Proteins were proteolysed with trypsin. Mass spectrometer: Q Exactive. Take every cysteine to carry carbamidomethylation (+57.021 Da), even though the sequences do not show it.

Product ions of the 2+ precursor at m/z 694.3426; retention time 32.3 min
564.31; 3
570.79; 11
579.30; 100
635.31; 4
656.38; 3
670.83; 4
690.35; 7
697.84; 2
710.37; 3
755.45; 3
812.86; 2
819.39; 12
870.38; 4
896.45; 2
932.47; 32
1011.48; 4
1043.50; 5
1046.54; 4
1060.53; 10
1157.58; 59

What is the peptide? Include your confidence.
TEPQLELEWDK [high, 99%]

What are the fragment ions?
579.30 (y9++), 1157.58 (y9), 932.47 (y7), 819.39 (y6), 570.79 (y9-NH3++), 1060.53 (y8), 690.35 (y5), 1043.50 (y8-NH3), 710.37 (int(PQLELE))

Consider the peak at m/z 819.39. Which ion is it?
m/z 819.39 corresponds to y6, i.e. the last 6 residues (ELEWDK), charge 1+.

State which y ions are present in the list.
y5, y6, y7, y8 and y9.

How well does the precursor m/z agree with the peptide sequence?
The mass error is +2.8 ppm, as the calculated m/z is 694.3406.